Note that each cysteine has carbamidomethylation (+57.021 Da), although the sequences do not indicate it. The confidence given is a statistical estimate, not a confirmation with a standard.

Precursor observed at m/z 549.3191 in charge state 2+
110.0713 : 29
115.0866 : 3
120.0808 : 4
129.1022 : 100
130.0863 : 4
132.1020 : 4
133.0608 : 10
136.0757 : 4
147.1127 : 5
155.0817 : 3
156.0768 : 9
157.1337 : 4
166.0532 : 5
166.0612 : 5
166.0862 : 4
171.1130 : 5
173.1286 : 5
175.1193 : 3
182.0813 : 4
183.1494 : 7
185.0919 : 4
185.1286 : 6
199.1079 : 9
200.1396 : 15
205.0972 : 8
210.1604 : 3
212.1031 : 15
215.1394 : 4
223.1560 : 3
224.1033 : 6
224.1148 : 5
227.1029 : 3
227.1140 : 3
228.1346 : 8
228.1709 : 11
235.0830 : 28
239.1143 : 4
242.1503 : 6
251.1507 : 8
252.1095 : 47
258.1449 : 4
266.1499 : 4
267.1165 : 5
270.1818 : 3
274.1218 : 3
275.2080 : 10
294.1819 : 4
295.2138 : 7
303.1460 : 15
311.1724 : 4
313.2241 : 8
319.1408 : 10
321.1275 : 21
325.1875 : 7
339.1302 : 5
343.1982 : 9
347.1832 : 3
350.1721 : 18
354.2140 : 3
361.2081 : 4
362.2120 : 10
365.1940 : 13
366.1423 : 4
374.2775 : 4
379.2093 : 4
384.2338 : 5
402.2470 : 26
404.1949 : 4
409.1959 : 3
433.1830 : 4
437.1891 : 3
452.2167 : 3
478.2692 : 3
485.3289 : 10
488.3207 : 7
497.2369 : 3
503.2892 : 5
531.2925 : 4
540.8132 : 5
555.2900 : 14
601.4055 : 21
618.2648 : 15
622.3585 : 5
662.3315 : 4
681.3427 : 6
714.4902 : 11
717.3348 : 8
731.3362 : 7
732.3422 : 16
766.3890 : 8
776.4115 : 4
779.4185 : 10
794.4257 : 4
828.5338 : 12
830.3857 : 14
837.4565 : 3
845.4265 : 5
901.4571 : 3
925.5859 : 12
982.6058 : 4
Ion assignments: 129.1022 y1-H2O, 130.0863 y1-NH3, 147.1127 y1, 275.2080 y2, 366.1423 b4-H2O, 374.2775 y3, 488.3207 y4, 497.2369 b5, 540.8132 precursor-NH3^2, 601.4055 y5, 714.4902 y6, 828.5338 y7, 925.5859 y8, 982.6058 y9
Possible peptides:
1) DGPNIINVKK (prob. 90%)
Calculated monoisotopic mass: 1096.6241 Da
Mass error: -0.4 ppm
Intensity explained: 23%
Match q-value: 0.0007
Organism: Caenorhabditis elegans
Measured neutral mass: 1096.624 Da

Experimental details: Sample organism: Caenorhabditis elegans. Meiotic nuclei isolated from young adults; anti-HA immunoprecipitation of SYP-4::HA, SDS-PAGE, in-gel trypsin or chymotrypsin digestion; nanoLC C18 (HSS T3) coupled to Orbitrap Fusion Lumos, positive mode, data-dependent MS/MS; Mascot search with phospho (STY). Sample conditions: strain: syp-4::ha(ie29); gfp::cosa-1(meIs8); genotype: HA-tagged SYP-4, GFP-tagged COSA-1; material: meiotic nuclei from germline; time: young adult (48 hours after L1); medium: peptone-enriched nematode growth medium with E. coli OP50; treatment: bait: anti-HA antibody (SYP-4::HA); extract: anti-HA immunoprecipitation, in-gel digestion. Cleaved with chymotrypsin.